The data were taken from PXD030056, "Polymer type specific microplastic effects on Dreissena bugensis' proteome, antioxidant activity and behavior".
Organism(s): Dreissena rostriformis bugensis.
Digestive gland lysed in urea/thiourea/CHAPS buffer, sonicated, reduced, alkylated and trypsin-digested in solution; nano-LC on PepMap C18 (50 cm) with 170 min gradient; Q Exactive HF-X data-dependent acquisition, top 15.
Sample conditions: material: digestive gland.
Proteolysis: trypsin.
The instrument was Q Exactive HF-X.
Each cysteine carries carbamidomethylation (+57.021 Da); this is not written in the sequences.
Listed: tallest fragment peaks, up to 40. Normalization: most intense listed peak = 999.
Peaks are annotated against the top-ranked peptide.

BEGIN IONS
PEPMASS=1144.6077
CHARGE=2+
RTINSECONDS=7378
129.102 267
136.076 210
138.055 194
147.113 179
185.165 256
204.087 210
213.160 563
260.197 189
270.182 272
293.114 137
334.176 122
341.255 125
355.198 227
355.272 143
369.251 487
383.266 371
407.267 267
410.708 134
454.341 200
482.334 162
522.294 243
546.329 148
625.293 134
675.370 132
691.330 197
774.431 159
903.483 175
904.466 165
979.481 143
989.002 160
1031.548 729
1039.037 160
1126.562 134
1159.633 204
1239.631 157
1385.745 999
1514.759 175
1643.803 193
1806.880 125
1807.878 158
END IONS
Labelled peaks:
1385.745  y12
1031.548  y9
213.160  b2
369.251  b4
383.266  int(LVGL)
270.182  int(LVG)
129.102  y1-H2O
407.267  y3
185.165  a2
522.294  y4
355.198  int(PEK)
136.076  imm Y
1159.633  y10
454.341  a5
1643.803  y14
260.197  y2
147.113  y1
903.483  b8
482.334  b5
989.002  y17²⁺
774.431  b7
1807.878  y15+i
293.114  int(YE)
625.293  int(PNNALD)
1806.880  y15
341.255  a4
334.176  int(GLY)
Leading candidate: VLVGLYEEPEKPNNALDFLK
ID confidence: 0.99
Molecular formula: C106H166N24O32 | Theoretical neutral mass: 2287.2100 Da | Precursor error: -4.0 ppm | Bond coverage: 13 of 19 | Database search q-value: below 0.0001 | Source protein: c-Myc-binding protein (DPMN_044964, A0A9D4D456) | Precursor neutral mass: 2287.201 Da | Stretches of unproven order: V1-L2, P9-E10, P12-L16